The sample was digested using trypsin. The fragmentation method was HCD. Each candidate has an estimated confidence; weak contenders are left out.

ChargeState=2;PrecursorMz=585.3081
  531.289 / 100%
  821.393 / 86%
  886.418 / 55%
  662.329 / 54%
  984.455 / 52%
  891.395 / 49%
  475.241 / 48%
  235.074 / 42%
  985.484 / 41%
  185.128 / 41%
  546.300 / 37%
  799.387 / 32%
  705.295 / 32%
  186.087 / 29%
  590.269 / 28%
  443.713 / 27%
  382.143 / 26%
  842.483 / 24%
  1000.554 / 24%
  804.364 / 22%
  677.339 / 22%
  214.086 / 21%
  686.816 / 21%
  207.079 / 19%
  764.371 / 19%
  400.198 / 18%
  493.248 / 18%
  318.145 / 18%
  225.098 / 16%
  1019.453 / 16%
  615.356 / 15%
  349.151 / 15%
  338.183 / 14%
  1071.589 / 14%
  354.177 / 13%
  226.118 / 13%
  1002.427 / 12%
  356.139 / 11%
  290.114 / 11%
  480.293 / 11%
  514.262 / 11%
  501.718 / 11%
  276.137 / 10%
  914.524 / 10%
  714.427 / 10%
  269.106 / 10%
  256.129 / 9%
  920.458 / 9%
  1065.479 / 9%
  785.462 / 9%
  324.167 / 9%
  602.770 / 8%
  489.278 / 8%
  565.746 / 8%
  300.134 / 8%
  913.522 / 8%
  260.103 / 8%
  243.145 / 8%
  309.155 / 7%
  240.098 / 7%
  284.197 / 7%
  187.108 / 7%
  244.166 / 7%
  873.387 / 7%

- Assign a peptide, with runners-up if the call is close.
  AIVSHMPGTTR [almost certain, 99%]

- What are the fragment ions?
  - y5, 531.289
- y6, 662.329
- y7, 799.387
- y7++, 400.198
- y8, 886.418
- y8++, 443.713
- y9, 985.484
- y9++, 493.248
- b2, 185.128
- b3, 284.197
- y5-NH3, 514.262
- PGT internal, 256.129
- VSH internal, 324.167
- SHM internal, 356.139
Probable second peptide in the scan: M(ox)SFPAGQQSVDDHYR, 3+, precursor 585.26. Ions: b2 235.074, y2 338.183, b3 382.143, y3 475.241, y4 590.269, y5 705.295, y6 804.364, y7 891.395, y8 1019.453